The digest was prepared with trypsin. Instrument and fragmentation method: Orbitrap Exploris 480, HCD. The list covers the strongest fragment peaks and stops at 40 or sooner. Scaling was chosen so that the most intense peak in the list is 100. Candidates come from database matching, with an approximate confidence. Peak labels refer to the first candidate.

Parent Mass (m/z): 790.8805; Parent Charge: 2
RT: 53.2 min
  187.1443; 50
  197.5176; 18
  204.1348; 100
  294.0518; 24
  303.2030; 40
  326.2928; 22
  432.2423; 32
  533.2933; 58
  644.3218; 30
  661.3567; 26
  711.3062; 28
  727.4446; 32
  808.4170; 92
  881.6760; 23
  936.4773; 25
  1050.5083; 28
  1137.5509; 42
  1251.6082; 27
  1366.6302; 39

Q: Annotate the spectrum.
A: [(204.1348, "y2"), (303.2030, "y3"), (432.2423, "y4"), (533.2933, "y5"), (661.3567, "y6"), (808.4170, "y7"), (936.4773, "y8"), (1050.5083, "y9"), (1137.5509, "y10"), (1251.6082, "y11"), (1366.6302, "y12"), (644.3218, "y6-NH3"), (187.1443, "a2")]

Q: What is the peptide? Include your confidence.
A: {"LTDNSNQFQTEVGK": "99%"}